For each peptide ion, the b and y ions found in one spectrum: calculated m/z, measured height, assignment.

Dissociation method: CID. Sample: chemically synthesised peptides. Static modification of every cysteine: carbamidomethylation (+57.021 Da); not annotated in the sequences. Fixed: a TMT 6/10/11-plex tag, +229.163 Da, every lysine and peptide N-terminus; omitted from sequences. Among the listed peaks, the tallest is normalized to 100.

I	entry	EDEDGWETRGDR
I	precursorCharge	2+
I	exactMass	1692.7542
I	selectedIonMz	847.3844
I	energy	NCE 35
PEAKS
[359.213,5] (b1)
[474.240,29] (b2)
[488.733,2] (y8^2)
[603.282,12] (b3)
[604.316,7] (y5)
[610.768,7] (y10^2)
[668.282,10] (y11^2)
[718.309,100] (b4)
[760.329,32] (b11^2)
[775.331,2] (b5)
[961.410,2] (b6)
[976.460,46] (y8)
[1090.453,12] (b7)
[1091.486,7] (y9)
[1220.529,15] (y10)
[1335.556,2] (y11)
[1519.650,56] (b11)
//

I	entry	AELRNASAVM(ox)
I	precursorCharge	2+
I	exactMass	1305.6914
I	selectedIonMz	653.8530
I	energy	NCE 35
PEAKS
[430.250,21] (b2)
[521.796,29] (b8^2)
[571.330,100] (b9^2)
[813.478,7] (b5)
[877.456,14] (y8)
[1042.584,7] (b8)
[1141.653,7] (b9)
//

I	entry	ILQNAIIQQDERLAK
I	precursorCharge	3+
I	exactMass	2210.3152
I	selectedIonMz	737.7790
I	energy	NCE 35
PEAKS
[343.254,18] (b1)
[358.753,14] (y4^2)
[376.276,50] (y1)
[423.274,68] (y5^2)
[447.313,14] (y2)
[456.338,9] (b2)
[480.787,3] (y6^2)
[544.817,5] (y7^2)
[560.397,20] (y3)
[584.397,13] (b3)
[608.846,9] (y8^2)
[665.388,22] (y9^2)
[698.440,21] (b4)
[716.498,100] (y4)
[721.930,11] (y10^2)
[757.449,9] (y11^2)
[769.477,14] (b5)
[814.470,20] (y12^2)
[826.470,16] (b12^2)
[845.541,8] (y5)
[878.499,22] (y13^2)
[882.561,28] (b6)
[918.531,21] (b14^2)
[935.041,74] (y14^2)
[960.568,3] (y6)
[995.645,11] (b7)
[1088.626,3] (y7)
[1123.704,5] (b8)
[1216.685,4] (y8)
[1329.769,1] (y9)
[1366.789,18] (b10)
[1495.832,4] (b11)
//

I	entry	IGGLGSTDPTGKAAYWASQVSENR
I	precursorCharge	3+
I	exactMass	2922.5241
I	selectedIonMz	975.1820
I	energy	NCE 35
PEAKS
[289.162,1] (y2)
[343.254,2] (b1)
[400.276,1] (b2)
[457.297,2] (b3)
[505.237,2] (y4)
[570.381,3] (b4)
[604.305,1] (y5)
[627.403,2] (b5)
[714.435,1] (b6)
[732.363,1] (y6)
[771.948,5] (b12^2)
[807.467,4] (b13^2)
[815.482,2] (b7)
[819.396,4] (y7)
[842.985,9] (b14^2)
[869.957,2] (y13^2)
[890.433,6] (y8)
[898.468,5] (y14^2)
[924.517,12] (b15^2)
[930.509,90] (b8)
[948.992,3] (y15^2)
[997.518,100] (y16^2)
[1017.557,5] (b16^2)
[1053.075,6] (b17^2)
[1055.032,1] (y17^2)
[1076.512,8] (y9)
[1096.591,4] (b18^2)
[1105.556,3] (y18^2)
[1128.610,2] (b10)
[1149.072,2] (y19^2)
[1160.620,3] (b19^2)
[1177.582,4] (y20^2)
[1210.155,4] (b20^2)
[1234.124,2] (y21^2)
[1239.575,6] (y10)
[1253.671,2] (b21^2)
[1262.635,3] (y22^2)
[1291.146,16] (y23^2)
[1310.612,6] (y11)
[1318.192,8] (b22^2)
[1375.214,5] (b23^2)
[1381.650,3] (y12)
//